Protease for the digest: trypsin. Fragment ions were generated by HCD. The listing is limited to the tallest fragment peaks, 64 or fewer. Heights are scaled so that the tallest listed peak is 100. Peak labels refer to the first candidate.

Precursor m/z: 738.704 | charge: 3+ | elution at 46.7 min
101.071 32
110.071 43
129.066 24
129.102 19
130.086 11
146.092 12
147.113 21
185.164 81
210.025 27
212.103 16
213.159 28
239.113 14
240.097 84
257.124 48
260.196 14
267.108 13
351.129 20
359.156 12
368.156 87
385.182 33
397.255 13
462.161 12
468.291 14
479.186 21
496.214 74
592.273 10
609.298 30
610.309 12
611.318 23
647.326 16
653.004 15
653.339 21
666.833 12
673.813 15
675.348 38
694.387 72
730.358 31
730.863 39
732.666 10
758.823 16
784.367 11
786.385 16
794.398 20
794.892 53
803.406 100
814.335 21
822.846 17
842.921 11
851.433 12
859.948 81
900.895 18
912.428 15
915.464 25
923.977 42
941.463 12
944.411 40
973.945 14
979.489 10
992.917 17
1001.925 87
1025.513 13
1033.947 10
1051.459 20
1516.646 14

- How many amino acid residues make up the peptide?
  Its length is 18 residues.

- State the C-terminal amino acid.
  Lysine [K].

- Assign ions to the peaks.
  y1 = 147.113, y2 = 260.196, y3 = 397.255, y4 = 468.291, y6 = 694.387, y10++ = 611.318, y11++ = 675.348, y13++ = 803.406, y14++ = 859.948, y15++ = 923.977, b2 = 240.097, b3 = 368.156, b4 = 496.214, b5 = 609.298, y1-H2O = 129.102, y1-NH3 = 130.086, y11-NH3++ = 666.833, y12-NH3++ = 730.863, y13-H2O++ = 794.398, y13-NH3++ = 794.892, y14-NH3++ = 851.433, y15-NH3++ = 915.464, y16-NH3++ = 979.489, b3-NH3 = 351.129, b4-NH3 = 479.186, b5-NH3 = 592.273, a2 = 212.103, internal QQ = 257.124, internal QQQ = 385.182, Q immonium = 101.071, H immonium = 110.071

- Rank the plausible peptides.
  1. [-17.0265]-QQQQLQQQQQRDPEAHIK - 99%

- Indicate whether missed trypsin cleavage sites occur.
  The sequence shows 1: after R11.

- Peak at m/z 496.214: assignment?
  m/z 496.214: b4, the first 4 residues (QQQQ), charge 1+.

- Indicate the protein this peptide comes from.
  Misshapen-like kinase 1 (MINK1, Q8N4C8), residues 371 to 388.